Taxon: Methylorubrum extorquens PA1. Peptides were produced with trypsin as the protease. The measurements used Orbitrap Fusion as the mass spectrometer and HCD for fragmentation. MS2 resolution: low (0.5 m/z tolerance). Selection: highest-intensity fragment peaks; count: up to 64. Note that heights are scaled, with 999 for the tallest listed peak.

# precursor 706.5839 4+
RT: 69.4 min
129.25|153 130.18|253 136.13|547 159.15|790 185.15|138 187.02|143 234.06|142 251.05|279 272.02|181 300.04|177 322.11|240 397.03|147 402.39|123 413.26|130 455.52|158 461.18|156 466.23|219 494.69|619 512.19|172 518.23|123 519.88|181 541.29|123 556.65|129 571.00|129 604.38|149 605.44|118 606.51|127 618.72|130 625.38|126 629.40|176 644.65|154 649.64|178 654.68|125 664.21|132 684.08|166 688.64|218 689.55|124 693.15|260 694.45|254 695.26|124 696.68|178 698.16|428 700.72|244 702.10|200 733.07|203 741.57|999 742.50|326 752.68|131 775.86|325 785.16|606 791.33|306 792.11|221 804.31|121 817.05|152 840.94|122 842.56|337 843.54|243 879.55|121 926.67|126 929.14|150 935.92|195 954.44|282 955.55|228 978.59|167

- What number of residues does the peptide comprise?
  24 amino acid residues.

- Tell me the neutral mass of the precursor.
  2822.306 Da; that is (m/z − 1.00728) times 4.

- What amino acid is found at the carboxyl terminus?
  K, lysine.

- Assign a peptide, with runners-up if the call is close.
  {"IHPEQGEYWDSPSSTMVHLYGYVK": 0.99}

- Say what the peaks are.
  741.57  y13 2+
159.15  immonium W
494.69  y13 3+
785.16  y14 2+
136.13  immonium Y
842.56  y15 2+
775.86  y14-H2O 2+
791.33  b7
954.44  b8
251.05  b2
693.15  y12 2+
466.23  y4
702.10  parent-H2O 4+
935.92  y16 2+
629.40  y5
978.59  y8
879.55  y7

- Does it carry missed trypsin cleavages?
  There are none.